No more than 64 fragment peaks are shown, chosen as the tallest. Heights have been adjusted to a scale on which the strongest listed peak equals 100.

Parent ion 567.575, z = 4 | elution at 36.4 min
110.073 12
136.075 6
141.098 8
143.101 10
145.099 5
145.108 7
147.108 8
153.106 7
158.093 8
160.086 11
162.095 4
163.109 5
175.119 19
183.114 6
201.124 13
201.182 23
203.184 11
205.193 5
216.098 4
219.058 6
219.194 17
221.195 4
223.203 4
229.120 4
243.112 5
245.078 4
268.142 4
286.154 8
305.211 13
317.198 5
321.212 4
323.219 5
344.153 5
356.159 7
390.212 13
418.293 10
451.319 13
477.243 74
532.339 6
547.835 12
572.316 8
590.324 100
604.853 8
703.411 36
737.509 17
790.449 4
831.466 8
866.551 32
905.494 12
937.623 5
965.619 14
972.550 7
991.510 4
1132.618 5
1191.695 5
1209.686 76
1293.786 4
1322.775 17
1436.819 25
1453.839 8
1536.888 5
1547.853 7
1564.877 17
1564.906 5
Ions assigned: 175.119 is y1 +R, 390.212 is y3 +SQ, 477.243 is y4 +S, 590.324 is y5 +L, 703.411 is y6 +L, 831.466 is y7 +Q, 737.509 is b1 +(itraq8)-K(itraq8), 866.551 is b2 +E, 965.619 is b3 +V, 547.835 is b4²⁺ +E, 1209.686 is b5 +D, 1322.775 is b6 +L, 1436.819 is b7 +N, 1564.877 is b8 +Q, 158.093 is y1-NH3, 286.154 is y2-NH3, 572.316 is y5-H2O, 1191.695 is b5-H2O, 1547.853 is b8-NH3, 937.623 is a3, 1536.888 is a8, 183.114 is LS-H2O internal, 201.124 is LS internal, 216.098 is SQ internal, 245.078 is ED internal, 305.211 is cleaved tag
Likeliest peptide: (itraq8)-K(itraq8)EVEDLNQLLSSQR
Match confidence: near certain
Close rivals: none
Monoisotopic mass: 2266.2742 Da; Cleavages seen: 12 of 13; Protein: Centrosomal protein of 55 kDa (Cep55, Q8BT07); Observed mass: 2266.271 Da; Order not fixed by the main ion series: S12-Q13

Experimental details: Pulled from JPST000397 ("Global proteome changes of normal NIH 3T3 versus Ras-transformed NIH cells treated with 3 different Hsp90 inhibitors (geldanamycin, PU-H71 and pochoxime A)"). The sample originates from Mus musculus. Sample details: material: cultured fibroblast cells; time: 24 h treatment; medium: DMEM with 10% fetal bovine serum; mixed in run: normal NIH-3T3 and Ras-transformed NIH-3T3 cells treated with vehicle (DMSO), geldanamycin, PU-H71 or pochoxime A. enzyme=trypsin. Run on TripleTOF 5600.